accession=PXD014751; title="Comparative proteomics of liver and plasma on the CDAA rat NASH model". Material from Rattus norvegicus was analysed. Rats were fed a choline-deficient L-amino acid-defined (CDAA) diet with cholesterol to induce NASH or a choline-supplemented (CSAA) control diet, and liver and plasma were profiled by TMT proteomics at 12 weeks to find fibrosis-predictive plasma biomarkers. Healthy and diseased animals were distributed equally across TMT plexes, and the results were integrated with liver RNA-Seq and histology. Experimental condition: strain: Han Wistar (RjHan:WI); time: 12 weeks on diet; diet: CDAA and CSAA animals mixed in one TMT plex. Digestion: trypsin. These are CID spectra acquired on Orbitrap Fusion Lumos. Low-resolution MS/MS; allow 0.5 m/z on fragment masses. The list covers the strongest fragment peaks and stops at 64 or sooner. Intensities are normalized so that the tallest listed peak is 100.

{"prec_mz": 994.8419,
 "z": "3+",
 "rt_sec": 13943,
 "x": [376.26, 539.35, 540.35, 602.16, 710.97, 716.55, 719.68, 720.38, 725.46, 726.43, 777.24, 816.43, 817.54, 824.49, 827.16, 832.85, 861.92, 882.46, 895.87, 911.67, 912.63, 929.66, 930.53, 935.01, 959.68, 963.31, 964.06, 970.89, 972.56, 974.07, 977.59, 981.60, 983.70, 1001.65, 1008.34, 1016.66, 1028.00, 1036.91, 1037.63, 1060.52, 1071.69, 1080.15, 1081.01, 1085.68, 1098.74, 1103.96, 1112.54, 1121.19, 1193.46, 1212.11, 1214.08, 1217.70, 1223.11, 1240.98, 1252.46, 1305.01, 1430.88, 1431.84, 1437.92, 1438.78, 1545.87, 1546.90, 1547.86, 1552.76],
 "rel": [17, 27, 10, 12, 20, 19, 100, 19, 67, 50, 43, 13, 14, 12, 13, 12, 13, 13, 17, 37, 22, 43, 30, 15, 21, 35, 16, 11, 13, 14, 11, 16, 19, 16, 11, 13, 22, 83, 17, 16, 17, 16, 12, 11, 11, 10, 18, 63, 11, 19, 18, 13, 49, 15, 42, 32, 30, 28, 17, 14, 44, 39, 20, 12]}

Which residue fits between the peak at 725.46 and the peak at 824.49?
It works out to 99.03, which fits valine (V) (residue mass 99.07).

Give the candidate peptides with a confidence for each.
[TMT6plex]-LVC[Carbamidomethyl]LTLATDDVDPEGNESVWYK[TMT6plex] - 0.99

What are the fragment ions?
ion	m/z
y(1)	376.26
y(2)	539.35
y(2) isotope	540.35
y(10)++	719.68
y(3)	725.46
y(11)++	777.24
b(5)	816.43
y(12)-H2O++	817.54
y(4)	824.49
y(5)	911.67
y(5) isotope	912.63
b(6)	929.66
b(6) isotope	930.53
b(16)-H2O++	963.31
b(17)++	1036.91
b(18)++	1080.15
b(11)	1430.88
b(11) isotope	1431.84
y(10)	1437.92
y(10) isotope	1438.78
b(12)	1545.87
b(12) isotope	1546.90
y(11)	1552.76

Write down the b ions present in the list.
b5, b6, b11, b12, b17 and b18.